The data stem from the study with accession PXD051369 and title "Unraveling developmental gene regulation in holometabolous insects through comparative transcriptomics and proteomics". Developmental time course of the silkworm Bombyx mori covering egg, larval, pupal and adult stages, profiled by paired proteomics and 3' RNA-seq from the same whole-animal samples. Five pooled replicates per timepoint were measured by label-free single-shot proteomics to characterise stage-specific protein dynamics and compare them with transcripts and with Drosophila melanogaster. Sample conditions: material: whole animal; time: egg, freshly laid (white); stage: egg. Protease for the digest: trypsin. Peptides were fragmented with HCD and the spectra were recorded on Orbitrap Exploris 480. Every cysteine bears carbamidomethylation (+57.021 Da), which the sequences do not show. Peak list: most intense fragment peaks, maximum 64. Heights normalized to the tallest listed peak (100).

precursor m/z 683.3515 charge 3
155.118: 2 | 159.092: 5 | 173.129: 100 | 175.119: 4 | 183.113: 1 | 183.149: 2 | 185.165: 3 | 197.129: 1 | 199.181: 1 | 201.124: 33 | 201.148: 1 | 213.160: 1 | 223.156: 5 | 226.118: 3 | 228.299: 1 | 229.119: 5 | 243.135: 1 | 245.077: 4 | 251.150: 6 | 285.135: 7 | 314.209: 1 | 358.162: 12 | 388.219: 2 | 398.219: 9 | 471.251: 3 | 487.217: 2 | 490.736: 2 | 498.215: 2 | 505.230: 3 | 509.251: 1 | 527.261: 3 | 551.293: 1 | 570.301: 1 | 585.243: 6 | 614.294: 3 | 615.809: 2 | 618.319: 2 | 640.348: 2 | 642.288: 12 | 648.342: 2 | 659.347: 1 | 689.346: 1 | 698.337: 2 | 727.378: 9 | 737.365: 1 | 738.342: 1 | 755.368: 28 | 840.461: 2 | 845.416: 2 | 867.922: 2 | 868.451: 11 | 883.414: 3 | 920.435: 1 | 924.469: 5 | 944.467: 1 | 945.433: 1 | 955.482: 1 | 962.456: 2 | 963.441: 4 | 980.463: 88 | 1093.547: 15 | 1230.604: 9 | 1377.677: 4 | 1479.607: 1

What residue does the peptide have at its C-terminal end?
R (arginine).

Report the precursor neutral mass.
2047.033 Da, found by subtracting 1.00728 from the m/z and multiplying the difference by 3.

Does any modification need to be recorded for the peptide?
No, there is none to report.

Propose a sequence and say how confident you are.
TVIDELFHIPQGLSYCR
Assignment confidence: fairly confident, 90%
Other contenders: none

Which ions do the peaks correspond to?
{"a2": 173.13, "y8": 980.46, "b2": 201.12, "y9": 1093.55, "int IDE": 358.16, "int LFH": 398.22, "y10": 1230.60, "int FH": 285.14, "int HI": 251.15, "y4": 585.24, "int ID": 229.12, "int HI-CO": 223.16, "y15++": 924.47, "int DE": 245.08, "y1": 175.12, "y8-NH3": 963.44, "y11": 1377.68, "y7": 883.41, "int ELFH": 527.26, "int VI-CO": 185.17, "int PQ": 226.12, "int DELF": 505.23, "y5": 698.34, "y3": 498.22, "y10++": 615.81, "y8++": 490.74, "y14++": 867.92, "y8-H2O": 962.46, "b3": 314.21, "int EL": 243.14, "b8": 955.48, "y12-NH3++": 737.37, "y11++": 689.35, "b2-H2O": 183.11, "int VI": 213.16}

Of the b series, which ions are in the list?
b2, b3 and b8.

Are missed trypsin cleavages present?
Zero.

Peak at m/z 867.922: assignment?
The peak at m/z 867.922 belongs to y14++, i.e. the last 14 residues (DELFHIPQGLSYCR), charge 2+.

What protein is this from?
Dol-P-Glc:Glc(2)Man(9)GlcNAc(2)-PP-Dol alpha-1,2-glucosyltransferase (101745380, A0A8R1WH21), residues 35 to 51.